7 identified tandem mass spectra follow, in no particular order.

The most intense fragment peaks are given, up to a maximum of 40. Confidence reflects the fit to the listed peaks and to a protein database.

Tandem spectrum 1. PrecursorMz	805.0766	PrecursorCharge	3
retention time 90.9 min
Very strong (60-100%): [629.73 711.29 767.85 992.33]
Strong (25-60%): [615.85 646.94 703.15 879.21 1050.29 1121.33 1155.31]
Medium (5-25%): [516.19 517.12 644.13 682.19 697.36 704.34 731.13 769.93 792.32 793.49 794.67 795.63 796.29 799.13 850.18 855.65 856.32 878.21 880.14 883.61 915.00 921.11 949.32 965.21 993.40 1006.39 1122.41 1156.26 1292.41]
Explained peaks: y4 516.19, y6 792.32, y7 879.21, y8 992.33, y9 1155.31, y10 1292.41, y10++ 646.94, y11++ 682.19, y14++ 855.65, b4 703.15, b5 850.18, b7 1050.29, b8 1121.33, b9++ 629.73, b10++ 711.29, b11++ 767.85, b14++ 949.32, b15++ 1006.39, parent-H2O+++ 799.13, b4 iso1 704.34, y6 iso1 793.49, y7 iso1 880.14, y8 iso1 993.40, b8 iso1 1122.41, y9 iso1 1156.26
Top candidate: (+229.16)-FNPDFAEAHYLSYLNNLR, confident
Formula: C109[13C]4H162N27[15N]O31; Monoisotopic mass: 2412.2065 Da; Error: +0.6 ppm; Backbone bonds with an ion: 10 of 17; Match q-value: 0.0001; Taxon: Mus musculus; Stretches of unproven order: F1-D4, A6-E7, Y13-L14, N16-R18

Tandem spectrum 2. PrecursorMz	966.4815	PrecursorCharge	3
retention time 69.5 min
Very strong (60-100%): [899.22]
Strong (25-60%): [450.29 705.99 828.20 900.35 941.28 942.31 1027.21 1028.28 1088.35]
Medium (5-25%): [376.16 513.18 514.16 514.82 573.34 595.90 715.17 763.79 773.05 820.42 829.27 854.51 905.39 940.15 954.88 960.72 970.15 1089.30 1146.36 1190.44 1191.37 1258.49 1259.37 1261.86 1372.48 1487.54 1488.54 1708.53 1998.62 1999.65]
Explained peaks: y1 376.16, y2 513.18, y5 899.22, y5++ 450.29, y7 1027.21, y7++ 514.16, y8 1190.44, y8++ 595.90, y10++ 705.99, y12++ 820.42, y14++ 905.39, b4 715.17, b5 828.20, b6 941.28, b7 1088.35, b8++ 573.34, b9 1258.49, b10 1372.48, b11 1487.54, b12++ 773.05, b13++ 854.51, b16 1998.62, b20++ 1261.86, b12-H2O++ or y11++ 763.79, b5 iso1 829.27, y5 iso1 900.35, b6 iso1 942.31, b7 iso1 1089.30, y8 iso1 1191.37, b9 iso1 1259.37, b11 iso1 1488.54, b16 iso1 1999.65
Top candidate: (+229.16)-NQNEIIFGLNDGYYGAPC(+57.02)EHK(+229.16), confident
Formula: C123[13C]8H195N31[15N]2O39S; Monoisotopic mass: 2896.4220 Da; Error: +0.2 ppm; Backbone bonds with an ion: 14 of 20; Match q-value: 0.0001; Stretches of unproven order: N1-E4, G15-A16, P17-E19

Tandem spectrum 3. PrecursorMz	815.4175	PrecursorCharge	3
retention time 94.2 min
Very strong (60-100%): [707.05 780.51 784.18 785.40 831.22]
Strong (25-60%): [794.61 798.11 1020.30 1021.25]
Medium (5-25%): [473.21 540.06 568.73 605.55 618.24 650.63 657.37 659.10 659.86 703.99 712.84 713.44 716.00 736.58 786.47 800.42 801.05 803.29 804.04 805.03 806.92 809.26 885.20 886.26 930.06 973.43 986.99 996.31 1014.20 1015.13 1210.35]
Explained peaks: y6 784.18, y7 885.20, y8 1014.20, y12++ 712.84, b5 657.37, b8 1020.30, b11++ 659.10, b12++ 716.00, b13++ 780.51, b14++ 831.22, y8-H2O 996.31, b12-H2O++ 707.05, parent-H2O+++ 809.26, b8 iso1 1021.25
Top candidate: (+229.16)-AVAGEFSEPVTLETPAFM(+15.99)FR, probable
Formula: C109[13C]4H171N24[15N]O33S; Monoisotopic mass: 2443.2296 Da; Error: +0.4 ppm; Backbone bonds with an ion: 6 of 19; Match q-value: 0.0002; Taxon: Mus musculus; Stretches of unproven order: A1-E5, F6-E8, P9-T11, P15-R20

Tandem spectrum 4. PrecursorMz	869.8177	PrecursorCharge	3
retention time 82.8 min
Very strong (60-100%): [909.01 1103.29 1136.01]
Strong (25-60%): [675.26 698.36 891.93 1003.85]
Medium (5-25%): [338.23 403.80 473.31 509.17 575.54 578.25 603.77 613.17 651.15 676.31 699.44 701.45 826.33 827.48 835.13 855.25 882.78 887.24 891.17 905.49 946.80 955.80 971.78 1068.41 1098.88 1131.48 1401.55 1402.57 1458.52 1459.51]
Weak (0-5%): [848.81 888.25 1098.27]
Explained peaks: y2 473.31, y4 698.36, y5 826.33, y8++ 575.54, y9++ 603.77, b6 887.24, b11 1401.55, b11++ 701.45, b12 1458.52, b14++ 835.13, b15++ 891.93, b16++ 955.80, b17++ 1003.85, b15-H2O++ or b15-NH3++ 882.78, b16-H2O++ or b16-NH3++ 946.80, y4 iso1 699.44, y5 iso1 827.48, b11 iso1 1402.57, b12 iso1 1459.51
Top candidate: (+229.16)-DLDSQVSQEGLGPLLQPQPK(+229.16), probable
Formula: C109[13C]8H193N27[15N]2O37; Monoisotopic mass: 2606.4321 Da; Error: -0.3 ppm; Backbone bonds with an ion: 8 of 19; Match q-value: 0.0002; Taxon: Mus musculus; Stretches of unproven order: D1-V6, S7-L11, P13-L14, P19-K20

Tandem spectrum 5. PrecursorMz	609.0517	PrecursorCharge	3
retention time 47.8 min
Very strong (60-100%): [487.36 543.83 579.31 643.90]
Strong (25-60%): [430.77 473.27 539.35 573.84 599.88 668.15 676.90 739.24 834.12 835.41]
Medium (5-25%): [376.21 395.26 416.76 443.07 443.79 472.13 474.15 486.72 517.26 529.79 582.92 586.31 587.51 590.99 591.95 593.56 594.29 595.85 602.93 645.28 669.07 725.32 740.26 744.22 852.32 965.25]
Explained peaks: y1 376.21, y2 539.35, y3 668.15, y4 739.24, y5 852.32, y6 965.25, b1 587.51, b3++ 395.26, b4++ 430.77, b5++ 487.36, b6++ 543.83, b7++ 579.31, b8++ 643.90, b9++ 725.32, parent-H2O+++ 602.93, y3 iso1 669.07, y4 iso1 740.26
Top candidate: (+229.16)-K(+229.16)TTAIIAEYK(+229.16), confident
Formula: C76[13C]12H148N15[15N]3O22; Monoisotopic mass: 1824.1329 Da; Error: +0.2 ppm; Backbone bonds with an ion: 8 of 9; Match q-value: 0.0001; Stretches of unproven order: none

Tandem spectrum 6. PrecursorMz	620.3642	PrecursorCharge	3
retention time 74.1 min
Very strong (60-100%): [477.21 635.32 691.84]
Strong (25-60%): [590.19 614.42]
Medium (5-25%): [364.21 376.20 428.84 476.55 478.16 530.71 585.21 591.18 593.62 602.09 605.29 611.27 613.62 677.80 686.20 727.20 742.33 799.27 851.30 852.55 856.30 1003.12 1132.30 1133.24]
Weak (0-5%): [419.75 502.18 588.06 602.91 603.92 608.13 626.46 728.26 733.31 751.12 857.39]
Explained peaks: y1 376.20, y2 477.21, y3 590.19, y4 727.20, y4++ 364.21, y7++ 530.71, y11++ 751.12, b3 585.21, b4 686.20, b5 799.27, b8 1132.30, b9++ 635.32, b10++ 691.84, b11-H2O++ 733.31, b11++ or y11-H2O++ 742.33, y5 or b6 856.30, parent-H2O+++ 614.42, y2 iso1 478.16, y3 iso1 591.18, y4 iso1 728.26, b8 iso1 1133.24
Top candidate: (+229.16)-QVQTIGFEHITK(+229.16), confident
Formula: C79[13C]8H141N19[15N]2O23; Monoisotopic mass: 1858.0718 Da; Error: -0.6 ppm; Backbone bonds with an ion: 8 of 11; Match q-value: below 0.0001; Taxon: Mus musculus; Stretches of unproven order: V2-Q3, G6-E8

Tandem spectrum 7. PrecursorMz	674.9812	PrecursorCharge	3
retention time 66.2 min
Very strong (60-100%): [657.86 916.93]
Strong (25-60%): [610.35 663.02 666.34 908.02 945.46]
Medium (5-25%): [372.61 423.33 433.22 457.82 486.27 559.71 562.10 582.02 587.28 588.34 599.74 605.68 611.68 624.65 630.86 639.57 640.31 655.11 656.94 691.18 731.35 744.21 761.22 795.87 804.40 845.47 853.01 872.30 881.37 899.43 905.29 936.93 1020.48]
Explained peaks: y5 433.22, y6 562.10, y7 691.18, y8 804.40, y9 905.29, b5 744.21, b6 845.47, b6++ 423.33, b9++ 559.71, b10++ 610.35, b12++ 731.35, b13++ 795.87, b14++ 853.01, b15++ 881.37, b16++ 916.93, b17++ 945.46, b11-H2O++ 657.86, b15-H2O++ 872.30, b16-H2O++ 908.02
Top candidate: (+229.16)-TVENATSGETLEENGAGD, probable
Formula: C78[13C]4H132N21[15N]O37; Monoisotopic mass: 2021.9228 Da; Error: -0.5 ppm; Backbone bonds with an ion: 11 of 17; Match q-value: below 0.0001; Taxon: Mus musculus; Stretches of unproven order: T1-A5, S7-E9

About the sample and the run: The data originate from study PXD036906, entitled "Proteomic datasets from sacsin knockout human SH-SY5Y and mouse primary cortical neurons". Organism of origin: Mus musculus. Protease used: trypsin. Peptides were fragmented with CID. Fragment m/z values are accurate only to about 0.5.